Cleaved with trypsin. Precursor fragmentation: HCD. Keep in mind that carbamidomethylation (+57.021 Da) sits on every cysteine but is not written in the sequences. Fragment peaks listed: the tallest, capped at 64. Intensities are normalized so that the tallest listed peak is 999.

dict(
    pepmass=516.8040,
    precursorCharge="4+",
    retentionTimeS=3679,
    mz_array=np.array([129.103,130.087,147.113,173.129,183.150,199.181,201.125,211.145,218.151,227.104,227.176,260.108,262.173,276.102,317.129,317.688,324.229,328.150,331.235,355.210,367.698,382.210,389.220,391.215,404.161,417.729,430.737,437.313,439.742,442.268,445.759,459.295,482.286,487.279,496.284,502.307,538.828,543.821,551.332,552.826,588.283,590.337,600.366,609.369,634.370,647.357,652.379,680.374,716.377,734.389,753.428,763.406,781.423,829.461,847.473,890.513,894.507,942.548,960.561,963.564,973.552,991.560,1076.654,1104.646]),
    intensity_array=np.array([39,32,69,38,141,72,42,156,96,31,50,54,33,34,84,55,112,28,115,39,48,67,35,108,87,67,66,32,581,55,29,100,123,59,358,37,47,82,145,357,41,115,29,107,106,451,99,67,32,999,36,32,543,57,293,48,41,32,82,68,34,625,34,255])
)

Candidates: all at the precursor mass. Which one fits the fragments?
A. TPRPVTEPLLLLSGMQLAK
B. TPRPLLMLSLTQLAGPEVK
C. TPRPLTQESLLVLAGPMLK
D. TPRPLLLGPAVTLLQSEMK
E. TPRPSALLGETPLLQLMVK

Option A.

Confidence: 0.99
Assigned peaks: y1-H2O (129.103), y1-NH3 (130.087), y1 (147.113), internal-PL-CO (183.150), internal-LL-CO (199.181), y2-NH3 (201.125), internal-PL (211.145), y2 (218.151), internal-EP (227.104), internal-LL (227.176), internal-MQ (260.108), internal-SGM (276.102), internal-GMQ (317.129), b6-H2O++ (317.688), internal-PLL (324.229), internal-TEP (328.150), y3 (331.235), b3 (355.210), y7++ (367.698), b7-H2O++ (382.210), b7++ (391.215), internal-SGMQ (404.161), b8-H2O++ (430.737), internal-PLLL (437.313), b8++ (439.742), y4-NH3 (442.268), y4 (459.295), b9-H2O++ (487.279), b9++ (496.284), b10-H2O++ (543.821), b5 (551.332), b10++ (552.826), y5 (590.337), b11-H2O++ (600.366), b11++ (609.369), b6-H2O (634.370), y6 (647.357), b6 (652.379), internal-PRPVTE (680.374), y7-H2O (716.377), y7 (734.389), a7 (753.428), b7-H2O (763.406), b7 (781.423), y8-H2O (829.461), y8 (847.473), y9-H2O (942.548), y9 (960.561), a9 (963.564), b9-H2O (973.552), b9 (991.560), a10 (1076.654), b10 (1104.646)